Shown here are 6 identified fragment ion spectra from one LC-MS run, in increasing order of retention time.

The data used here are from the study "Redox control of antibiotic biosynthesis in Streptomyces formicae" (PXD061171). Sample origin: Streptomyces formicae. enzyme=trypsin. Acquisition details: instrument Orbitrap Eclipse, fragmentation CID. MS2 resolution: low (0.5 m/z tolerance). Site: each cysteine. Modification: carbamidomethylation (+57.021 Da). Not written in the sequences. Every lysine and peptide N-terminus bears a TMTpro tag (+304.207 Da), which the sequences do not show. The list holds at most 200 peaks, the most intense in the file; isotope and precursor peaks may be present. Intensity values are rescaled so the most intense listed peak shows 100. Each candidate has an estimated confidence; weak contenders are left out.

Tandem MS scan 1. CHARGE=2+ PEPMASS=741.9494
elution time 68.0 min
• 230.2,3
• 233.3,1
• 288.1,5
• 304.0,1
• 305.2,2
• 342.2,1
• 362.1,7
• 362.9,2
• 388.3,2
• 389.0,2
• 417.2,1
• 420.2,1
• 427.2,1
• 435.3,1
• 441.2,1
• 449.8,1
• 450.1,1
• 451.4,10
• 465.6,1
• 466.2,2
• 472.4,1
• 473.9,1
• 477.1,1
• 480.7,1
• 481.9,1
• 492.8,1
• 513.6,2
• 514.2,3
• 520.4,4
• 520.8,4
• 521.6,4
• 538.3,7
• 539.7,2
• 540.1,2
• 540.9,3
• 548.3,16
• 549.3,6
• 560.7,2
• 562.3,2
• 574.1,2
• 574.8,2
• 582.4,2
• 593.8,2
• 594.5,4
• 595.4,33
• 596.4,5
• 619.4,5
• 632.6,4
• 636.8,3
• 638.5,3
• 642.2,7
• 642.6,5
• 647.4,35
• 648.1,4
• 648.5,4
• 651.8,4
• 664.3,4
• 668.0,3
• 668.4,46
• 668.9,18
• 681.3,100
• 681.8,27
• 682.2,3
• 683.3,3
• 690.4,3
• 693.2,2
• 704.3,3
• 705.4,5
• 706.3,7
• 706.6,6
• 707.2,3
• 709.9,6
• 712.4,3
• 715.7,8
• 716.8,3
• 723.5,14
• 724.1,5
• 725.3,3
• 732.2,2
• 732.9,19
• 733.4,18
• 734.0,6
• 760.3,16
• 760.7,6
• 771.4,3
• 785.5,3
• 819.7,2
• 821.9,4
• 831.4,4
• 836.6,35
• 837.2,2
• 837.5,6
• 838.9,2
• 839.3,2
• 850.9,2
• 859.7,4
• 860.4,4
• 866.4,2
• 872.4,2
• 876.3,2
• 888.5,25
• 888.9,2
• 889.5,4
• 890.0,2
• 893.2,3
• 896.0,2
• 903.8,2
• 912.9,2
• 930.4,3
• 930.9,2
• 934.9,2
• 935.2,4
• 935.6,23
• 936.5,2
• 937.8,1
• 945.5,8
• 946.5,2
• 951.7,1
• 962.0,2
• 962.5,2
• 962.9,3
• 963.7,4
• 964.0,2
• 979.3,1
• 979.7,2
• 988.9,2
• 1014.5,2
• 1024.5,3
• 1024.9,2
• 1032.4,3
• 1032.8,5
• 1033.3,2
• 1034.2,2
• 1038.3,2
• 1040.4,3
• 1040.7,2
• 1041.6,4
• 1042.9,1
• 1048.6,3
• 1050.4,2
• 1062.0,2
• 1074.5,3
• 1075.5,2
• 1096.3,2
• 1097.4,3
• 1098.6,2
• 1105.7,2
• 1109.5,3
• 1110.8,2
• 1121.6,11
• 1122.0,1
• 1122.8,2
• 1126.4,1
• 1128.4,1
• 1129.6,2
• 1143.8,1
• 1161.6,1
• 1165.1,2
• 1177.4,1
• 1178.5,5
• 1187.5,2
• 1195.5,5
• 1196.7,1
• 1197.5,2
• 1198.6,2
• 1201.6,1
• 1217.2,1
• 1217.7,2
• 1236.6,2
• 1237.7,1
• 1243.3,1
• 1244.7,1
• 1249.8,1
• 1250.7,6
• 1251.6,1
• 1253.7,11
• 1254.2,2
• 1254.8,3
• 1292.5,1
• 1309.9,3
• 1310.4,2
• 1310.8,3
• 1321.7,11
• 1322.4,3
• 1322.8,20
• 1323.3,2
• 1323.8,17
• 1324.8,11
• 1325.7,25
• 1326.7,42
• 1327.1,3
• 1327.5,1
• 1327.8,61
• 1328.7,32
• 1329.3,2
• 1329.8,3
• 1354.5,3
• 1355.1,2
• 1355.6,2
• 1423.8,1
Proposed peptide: GWVLQGSK, 0.99
Measured neutral mass: 1481.884 Da | Order not fixed by the main ion series: none
Explained peaks:
- 836.6: y5
- 647.4: b3
- 595.4: y3
- 888.5: b5
- 935.6: y6
- 732.9: precursor-H2O++
- 760.3: b4
- 548.3: b2
- 723.5: y4
- 1121.6: y7
- 451.4: y1
- 945.5: b6
- 538.3: y2
- 549.3: b2 M+1
- 619.4: a3
- 705.4: y4-H2O
- 596.4: y3 M+1
- 936.5: y6 M+1
- 946.5: b6 M+1

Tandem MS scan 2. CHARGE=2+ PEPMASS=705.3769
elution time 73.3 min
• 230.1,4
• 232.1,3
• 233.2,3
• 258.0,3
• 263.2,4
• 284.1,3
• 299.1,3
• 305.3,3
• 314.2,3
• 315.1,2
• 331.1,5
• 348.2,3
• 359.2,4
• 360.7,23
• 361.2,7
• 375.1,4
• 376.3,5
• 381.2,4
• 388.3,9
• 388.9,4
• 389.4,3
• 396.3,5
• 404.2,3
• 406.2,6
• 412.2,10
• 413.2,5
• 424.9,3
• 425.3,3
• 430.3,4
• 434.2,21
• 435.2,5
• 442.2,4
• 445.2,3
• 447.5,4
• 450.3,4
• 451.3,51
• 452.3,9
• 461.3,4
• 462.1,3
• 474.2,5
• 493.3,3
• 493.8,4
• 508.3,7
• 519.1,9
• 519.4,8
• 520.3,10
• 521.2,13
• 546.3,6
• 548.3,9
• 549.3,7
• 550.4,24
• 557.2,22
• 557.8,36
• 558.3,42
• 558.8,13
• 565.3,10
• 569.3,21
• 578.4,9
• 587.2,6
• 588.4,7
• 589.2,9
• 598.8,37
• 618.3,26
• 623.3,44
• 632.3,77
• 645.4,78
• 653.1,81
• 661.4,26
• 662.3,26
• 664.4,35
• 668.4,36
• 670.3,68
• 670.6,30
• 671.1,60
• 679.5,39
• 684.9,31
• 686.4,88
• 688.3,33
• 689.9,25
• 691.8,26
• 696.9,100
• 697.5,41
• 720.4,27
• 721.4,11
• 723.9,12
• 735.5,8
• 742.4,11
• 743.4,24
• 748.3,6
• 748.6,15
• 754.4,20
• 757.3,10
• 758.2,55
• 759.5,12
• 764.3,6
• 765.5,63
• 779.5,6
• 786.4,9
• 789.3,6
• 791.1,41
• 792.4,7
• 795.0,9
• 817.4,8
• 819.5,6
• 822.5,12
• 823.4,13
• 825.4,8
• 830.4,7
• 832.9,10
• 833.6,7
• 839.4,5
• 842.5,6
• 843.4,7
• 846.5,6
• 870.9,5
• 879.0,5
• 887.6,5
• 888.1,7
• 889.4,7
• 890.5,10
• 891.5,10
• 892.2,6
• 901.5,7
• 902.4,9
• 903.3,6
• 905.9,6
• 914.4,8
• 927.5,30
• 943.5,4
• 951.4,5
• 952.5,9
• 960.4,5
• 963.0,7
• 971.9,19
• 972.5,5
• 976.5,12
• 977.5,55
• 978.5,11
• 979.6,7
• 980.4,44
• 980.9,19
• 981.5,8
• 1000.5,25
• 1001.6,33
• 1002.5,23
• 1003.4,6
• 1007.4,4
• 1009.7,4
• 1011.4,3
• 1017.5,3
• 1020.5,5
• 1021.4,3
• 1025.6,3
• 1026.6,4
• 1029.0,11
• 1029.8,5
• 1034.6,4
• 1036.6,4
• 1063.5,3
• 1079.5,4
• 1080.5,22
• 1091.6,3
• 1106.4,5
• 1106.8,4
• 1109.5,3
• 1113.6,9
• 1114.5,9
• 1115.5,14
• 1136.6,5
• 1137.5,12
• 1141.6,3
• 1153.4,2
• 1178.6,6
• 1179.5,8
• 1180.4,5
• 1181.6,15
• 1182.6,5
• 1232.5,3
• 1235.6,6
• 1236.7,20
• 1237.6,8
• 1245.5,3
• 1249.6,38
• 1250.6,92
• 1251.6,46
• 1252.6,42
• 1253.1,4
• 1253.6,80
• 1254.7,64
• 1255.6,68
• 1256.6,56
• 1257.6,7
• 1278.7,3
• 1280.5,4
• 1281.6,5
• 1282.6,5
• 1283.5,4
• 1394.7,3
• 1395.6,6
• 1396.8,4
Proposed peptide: ESFPWQGVR, 0.85
Measured neutral mass: 1408.739 Da | Order not fixed by the main ion series: none
Explained peaks:
- 645.4: y5
- 765.5: b4
- 668.4: b3
- 434.2: b1
- 521.2: b2
- 976.5: y8
- 742.4: y6
- 889.4: y7
- 1235.6: b8
- 1136.6: b7
- 951.4: b5
- 435.2: b1 M+1
- 331.1: y3
- 1079.5: b6
- 493.3: a2

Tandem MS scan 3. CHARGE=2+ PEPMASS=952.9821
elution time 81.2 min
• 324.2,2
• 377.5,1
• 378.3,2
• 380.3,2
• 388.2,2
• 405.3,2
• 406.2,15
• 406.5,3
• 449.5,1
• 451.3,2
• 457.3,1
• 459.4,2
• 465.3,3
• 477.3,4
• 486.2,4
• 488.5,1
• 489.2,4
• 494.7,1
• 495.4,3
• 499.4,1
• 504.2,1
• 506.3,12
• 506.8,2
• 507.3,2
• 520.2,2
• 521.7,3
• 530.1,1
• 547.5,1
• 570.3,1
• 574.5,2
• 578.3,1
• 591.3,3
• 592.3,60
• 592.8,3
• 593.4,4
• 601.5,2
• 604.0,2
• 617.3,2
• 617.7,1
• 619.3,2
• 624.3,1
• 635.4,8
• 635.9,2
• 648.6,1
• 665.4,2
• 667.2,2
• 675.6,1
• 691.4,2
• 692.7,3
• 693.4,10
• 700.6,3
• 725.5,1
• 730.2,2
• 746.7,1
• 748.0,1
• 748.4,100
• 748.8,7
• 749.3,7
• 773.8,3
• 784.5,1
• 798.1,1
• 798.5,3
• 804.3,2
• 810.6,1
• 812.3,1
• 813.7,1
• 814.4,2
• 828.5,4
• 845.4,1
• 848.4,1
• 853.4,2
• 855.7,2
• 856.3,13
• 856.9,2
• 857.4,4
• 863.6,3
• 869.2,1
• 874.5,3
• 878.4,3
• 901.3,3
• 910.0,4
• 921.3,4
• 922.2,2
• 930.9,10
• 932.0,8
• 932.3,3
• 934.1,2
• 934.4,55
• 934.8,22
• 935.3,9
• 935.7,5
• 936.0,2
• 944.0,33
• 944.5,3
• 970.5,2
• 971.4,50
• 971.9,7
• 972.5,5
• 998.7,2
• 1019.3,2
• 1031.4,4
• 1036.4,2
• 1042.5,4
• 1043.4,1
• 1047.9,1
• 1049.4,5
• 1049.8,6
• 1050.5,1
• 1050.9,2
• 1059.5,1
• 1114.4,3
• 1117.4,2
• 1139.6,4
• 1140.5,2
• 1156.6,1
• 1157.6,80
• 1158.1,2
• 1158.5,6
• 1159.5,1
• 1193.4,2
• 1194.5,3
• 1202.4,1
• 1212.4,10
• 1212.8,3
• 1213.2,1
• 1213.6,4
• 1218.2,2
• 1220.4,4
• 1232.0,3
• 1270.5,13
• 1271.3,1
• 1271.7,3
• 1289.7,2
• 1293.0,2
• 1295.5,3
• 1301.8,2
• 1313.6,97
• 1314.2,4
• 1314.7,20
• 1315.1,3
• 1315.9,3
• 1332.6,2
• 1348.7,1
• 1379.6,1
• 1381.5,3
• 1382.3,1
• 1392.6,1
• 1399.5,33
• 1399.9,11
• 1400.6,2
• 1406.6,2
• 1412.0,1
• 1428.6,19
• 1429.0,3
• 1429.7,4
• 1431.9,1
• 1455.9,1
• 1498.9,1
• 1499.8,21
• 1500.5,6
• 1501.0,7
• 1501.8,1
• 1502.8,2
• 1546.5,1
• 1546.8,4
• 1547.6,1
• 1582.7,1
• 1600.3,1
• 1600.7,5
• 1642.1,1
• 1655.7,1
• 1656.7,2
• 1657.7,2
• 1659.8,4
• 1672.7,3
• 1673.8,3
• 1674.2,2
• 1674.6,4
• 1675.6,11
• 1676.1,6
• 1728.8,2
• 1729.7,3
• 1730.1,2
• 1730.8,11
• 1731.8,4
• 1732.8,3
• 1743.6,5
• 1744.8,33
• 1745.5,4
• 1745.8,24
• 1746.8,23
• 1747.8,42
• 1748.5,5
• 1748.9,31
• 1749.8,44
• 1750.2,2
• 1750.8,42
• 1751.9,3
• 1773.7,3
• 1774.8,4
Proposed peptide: TADTYDADLEFLAR, 0.99
Measured neutral mass: 1903.950 Da | Order not fixed by the main ion series: none
Explained peaks:
- 748.4: y6
- 1313.6: y11
- 1157.6: b8
- 592.3: b3
- 934.4: y8
- 971.4: b6
- 944.0: precursor-H2O++
- 1399.5: b10
- 1499.8: y13
- 1428.6: y12
- 406.2: b1
- 1270.5: b9
- 856.3: b5
- 506.3: y4
- 1730.8: b13
- 693.4: b4
- 1212.4: y10
- 635.4: y5
- 1042.5: b7
- 828.5: a5
- 1659.8: b12
- 489.2: y4-NH3
- 1546.8: b11
- 477.3: b2
- 1731.8: b13 M+1
- 1194.5: y10-H2O
- 1295.5: y11-H2O
- 665.4: a4
- 378.3: a1
- 1043.4: b7 M+1
- 1271.3: b9 M+1

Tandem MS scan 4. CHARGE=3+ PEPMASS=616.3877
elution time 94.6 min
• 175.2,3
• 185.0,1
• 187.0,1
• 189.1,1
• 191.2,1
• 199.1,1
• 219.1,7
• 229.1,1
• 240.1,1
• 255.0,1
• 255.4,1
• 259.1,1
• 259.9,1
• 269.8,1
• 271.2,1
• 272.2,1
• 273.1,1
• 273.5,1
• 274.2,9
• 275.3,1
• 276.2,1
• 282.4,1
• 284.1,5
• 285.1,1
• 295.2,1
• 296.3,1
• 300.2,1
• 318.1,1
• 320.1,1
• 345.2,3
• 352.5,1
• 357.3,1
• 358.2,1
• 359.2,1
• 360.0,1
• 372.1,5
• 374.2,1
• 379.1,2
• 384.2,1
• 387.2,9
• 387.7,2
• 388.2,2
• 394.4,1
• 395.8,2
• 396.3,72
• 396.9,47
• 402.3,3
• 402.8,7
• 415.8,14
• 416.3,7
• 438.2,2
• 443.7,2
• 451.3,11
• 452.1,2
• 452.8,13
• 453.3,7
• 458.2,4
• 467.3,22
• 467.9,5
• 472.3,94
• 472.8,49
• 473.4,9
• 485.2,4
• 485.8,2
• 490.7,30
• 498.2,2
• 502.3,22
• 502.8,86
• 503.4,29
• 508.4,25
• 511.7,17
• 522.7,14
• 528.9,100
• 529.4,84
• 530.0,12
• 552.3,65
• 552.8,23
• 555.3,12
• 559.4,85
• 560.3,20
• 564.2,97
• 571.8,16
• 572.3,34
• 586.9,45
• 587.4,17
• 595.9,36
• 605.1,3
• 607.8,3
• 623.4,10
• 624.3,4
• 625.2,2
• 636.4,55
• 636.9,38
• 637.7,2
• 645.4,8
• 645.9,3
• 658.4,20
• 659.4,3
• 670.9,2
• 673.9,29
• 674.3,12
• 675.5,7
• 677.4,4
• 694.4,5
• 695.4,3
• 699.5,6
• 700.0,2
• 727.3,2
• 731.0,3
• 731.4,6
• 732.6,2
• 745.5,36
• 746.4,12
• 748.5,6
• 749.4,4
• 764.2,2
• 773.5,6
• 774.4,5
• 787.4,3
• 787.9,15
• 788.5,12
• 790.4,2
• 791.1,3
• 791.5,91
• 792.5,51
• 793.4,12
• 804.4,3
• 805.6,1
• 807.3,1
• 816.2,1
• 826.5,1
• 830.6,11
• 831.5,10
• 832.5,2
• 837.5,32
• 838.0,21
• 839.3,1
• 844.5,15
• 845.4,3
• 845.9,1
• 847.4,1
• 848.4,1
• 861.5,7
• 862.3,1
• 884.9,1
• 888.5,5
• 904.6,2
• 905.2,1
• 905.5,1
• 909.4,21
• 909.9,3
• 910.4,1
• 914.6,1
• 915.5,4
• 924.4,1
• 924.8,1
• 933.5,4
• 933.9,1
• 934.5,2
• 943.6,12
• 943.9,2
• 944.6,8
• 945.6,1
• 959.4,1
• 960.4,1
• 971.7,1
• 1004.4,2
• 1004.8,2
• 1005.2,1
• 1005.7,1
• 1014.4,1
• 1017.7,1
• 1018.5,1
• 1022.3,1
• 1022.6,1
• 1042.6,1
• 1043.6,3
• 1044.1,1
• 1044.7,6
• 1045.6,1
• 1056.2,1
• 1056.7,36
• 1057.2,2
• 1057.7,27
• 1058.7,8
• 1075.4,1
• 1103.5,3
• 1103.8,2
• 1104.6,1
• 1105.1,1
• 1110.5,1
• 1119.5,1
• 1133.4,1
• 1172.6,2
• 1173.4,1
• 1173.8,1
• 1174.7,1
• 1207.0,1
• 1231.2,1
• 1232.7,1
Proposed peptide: VDVLVILPADGK, 0.90
Measured neutral mass: 1846.141 Da | Order not fixed by the main ion series: V1-L4
Explained peaks:
- 528.9: b7++
- 472.3: b6++
- 791.5: y5
- 396.3: y5++
- 792.5: y5 M+1
- 1056.7: b7
- 508.4: y2
- 452.8: y6++
- 943.6: b6
- 830.6: b5
- 451.3: y1
- 623.4: y3
- 731.4: b4
- 773.5: y5-H2O
- 694.4: y4
- 624.3: y3 M+1
- 677.4: y4-NH3
- 695.4: y4 M+1
- 904.6: y6
- 452.1: y1 M+1

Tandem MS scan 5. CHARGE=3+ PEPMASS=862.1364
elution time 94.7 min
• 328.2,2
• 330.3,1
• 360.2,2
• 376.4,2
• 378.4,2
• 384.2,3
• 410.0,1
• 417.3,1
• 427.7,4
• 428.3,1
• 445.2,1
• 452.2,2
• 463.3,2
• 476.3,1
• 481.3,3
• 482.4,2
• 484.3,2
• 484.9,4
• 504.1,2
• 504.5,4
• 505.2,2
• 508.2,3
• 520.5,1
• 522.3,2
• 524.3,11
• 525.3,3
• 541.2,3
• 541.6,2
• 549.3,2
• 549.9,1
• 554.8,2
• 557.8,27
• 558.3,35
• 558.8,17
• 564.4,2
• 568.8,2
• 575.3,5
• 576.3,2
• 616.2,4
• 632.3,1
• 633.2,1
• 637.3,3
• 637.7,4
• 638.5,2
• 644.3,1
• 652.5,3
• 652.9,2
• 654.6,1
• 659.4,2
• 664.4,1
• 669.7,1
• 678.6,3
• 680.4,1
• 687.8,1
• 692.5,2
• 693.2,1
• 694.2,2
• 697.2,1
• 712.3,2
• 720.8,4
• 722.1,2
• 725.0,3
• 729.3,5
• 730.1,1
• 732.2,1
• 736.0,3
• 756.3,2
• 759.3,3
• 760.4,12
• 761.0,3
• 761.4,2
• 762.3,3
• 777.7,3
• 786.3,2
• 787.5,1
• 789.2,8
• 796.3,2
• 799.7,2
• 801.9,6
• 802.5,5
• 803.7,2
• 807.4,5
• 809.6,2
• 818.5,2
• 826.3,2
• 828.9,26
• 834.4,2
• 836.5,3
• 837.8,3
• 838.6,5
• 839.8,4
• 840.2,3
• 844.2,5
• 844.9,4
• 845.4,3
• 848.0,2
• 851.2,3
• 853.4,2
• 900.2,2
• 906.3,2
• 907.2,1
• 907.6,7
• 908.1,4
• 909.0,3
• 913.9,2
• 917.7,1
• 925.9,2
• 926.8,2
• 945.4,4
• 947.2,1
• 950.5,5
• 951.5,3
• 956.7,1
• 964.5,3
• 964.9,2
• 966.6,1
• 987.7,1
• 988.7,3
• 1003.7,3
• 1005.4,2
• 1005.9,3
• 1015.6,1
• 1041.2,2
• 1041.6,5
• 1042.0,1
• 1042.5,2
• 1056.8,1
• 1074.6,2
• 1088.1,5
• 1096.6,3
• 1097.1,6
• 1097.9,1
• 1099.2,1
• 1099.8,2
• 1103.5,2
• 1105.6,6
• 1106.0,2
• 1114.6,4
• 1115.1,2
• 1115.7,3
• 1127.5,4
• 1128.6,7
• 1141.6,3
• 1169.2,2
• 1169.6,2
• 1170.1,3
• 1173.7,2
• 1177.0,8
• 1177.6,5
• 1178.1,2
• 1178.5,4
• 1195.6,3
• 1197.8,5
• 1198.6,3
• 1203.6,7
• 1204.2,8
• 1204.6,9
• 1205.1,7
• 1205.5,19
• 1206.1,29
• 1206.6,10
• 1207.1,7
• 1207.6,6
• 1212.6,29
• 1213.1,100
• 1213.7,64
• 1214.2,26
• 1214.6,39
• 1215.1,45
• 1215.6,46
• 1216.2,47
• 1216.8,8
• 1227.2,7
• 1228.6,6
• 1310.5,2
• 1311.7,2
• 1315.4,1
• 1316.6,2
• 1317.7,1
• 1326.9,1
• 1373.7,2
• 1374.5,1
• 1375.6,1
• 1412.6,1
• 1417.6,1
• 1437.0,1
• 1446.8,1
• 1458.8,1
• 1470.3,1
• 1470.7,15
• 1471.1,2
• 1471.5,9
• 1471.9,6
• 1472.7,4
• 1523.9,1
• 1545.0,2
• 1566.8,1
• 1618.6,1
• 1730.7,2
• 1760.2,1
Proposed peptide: AQAGQFGYNNDFLSLLPLRR, 0.99
Measured neutral mass: 2583.387 Da | Order not fixed by the main ion series: A1-A3, G4-Q5, Y8-D11, F12-L13, S14-R19
Explained peaks:
- 1213.7: a9
- 1212.6: y10-NH3
- 1206.1: b19++
- 557.8: y9++
- 1470.7: b11
- 760.4: b5
- 524.3: y4-NH3
- 907.6: b6
- 575.3: b3
- 1114.6: y9
- 836.5: y7-H2O
- 964.5: b7
- 525.3: y4-NH3 M+1
- 1730.7: b13
- 576.3: b3 M+1

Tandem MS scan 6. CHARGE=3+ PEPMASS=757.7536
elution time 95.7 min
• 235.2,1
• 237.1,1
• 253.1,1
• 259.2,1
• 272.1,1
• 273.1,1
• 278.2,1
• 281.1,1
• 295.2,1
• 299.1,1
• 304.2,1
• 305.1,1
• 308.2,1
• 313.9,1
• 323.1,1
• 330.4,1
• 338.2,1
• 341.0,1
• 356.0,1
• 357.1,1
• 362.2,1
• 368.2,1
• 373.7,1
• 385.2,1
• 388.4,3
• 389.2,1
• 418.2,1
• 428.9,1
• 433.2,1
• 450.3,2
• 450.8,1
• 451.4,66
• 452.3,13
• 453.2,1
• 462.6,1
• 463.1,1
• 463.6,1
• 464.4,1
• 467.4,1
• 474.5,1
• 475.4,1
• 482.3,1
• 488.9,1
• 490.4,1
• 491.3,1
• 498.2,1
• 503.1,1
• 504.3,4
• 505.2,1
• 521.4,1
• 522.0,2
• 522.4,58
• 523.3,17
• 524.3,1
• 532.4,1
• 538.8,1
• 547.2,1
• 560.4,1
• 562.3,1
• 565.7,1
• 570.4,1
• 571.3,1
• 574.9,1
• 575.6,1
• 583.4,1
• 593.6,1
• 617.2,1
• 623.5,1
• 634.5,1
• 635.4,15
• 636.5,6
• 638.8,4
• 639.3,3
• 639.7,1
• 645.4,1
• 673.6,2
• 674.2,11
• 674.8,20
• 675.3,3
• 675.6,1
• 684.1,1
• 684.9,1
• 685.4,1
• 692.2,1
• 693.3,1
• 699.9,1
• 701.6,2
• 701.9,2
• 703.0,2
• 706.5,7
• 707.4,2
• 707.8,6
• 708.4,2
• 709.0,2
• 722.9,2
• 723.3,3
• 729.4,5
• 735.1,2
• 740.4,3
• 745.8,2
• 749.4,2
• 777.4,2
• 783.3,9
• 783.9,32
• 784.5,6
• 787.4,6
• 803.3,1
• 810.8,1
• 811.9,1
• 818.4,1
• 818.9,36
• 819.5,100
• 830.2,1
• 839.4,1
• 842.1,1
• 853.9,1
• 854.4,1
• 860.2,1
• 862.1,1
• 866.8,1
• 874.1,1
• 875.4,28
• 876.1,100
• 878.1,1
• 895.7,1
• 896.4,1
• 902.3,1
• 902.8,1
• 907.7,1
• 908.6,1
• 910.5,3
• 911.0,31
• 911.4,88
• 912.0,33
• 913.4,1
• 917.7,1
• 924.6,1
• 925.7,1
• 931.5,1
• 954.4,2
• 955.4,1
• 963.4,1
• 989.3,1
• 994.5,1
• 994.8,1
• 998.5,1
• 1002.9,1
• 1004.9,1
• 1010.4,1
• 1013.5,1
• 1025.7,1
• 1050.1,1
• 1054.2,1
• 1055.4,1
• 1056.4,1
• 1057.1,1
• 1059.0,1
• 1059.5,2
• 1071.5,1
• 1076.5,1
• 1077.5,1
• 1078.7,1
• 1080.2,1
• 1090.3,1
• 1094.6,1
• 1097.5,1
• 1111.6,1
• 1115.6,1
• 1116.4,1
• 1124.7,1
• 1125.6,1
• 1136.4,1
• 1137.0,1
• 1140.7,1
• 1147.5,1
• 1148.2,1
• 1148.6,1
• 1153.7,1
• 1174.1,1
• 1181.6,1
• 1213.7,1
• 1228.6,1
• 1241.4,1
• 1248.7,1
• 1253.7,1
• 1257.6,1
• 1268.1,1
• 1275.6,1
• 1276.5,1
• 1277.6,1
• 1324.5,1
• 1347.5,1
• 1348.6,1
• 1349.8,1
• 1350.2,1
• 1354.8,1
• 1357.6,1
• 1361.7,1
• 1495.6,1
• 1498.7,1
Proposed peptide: QTDDAQLAEAFAALAK, 0.90
Measured neutral mass: 2270.239 Da | Order not fixed by the main ion series: Q1-E9, F11-A12
Explained peaks:
- 911.4: b15++
- 451.4: y1
- 522.4: y2
- 818.9: b13++
- 783.9: b12++
- 875.4: b14++
- 674.8: b10++
- 523.3: y2 M+1
- 635.4: y3
- 452.3: y1 M+1
- 706.5: y4
- 636.5: y3 M+1
- 504.3: y2-H2O
- 638.8: b9++
- 707.4: y4 M+1
- 505.2: y2-H2O M+1